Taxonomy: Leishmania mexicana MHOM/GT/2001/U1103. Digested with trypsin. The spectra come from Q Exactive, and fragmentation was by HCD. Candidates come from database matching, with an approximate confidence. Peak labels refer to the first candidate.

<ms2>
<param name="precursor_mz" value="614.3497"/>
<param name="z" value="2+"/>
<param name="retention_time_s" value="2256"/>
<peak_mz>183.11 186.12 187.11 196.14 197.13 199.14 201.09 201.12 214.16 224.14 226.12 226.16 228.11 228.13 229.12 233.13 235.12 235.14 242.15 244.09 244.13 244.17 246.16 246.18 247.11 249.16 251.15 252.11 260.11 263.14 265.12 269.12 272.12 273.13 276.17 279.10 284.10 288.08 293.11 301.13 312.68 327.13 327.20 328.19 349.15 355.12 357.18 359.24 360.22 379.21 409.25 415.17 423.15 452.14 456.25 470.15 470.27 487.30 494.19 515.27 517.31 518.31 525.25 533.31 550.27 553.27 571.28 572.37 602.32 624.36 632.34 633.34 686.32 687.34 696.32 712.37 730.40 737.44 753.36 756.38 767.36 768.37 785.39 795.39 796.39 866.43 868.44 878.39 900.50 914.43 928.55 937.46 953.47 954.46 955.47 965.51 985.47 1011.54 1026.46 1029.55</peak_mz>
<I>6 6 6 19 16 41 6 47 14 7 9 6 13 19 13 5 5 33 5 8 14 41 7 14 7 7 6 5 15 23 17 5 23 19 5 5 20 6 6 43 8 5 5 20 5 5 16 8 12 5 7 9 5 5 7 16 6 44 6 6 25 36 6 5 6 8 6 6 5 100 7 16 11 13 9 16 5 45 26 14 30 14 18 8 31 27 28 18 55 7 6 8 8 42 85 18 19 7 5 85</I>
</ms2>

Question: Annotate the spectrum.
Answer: y2 at 246.16, y3 at 359.24, y4 at 487.30, y5 at 624.36, y5²⁺ at 312.68, y6 at 737.44, y7 at 900.50, y8 at 1029.55, b2 at 199.14, b3 at 328.19, y4-NH3 at 470.27, y8-H2O at 1011.54, b8-NH3 at 965.51, int. LHQ at 379.21

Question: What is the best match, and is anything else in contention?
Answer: VVEYLHQLAR
Conf.: confident, 99%
Close rivals: -
Likely interfering peptide: DGVSAYDQLTR (2+), giving b3 at 272.12, y2 at 276.17, y4 at 517.31, y5 at 632.34, y7 at 866.43, y8 at 953.47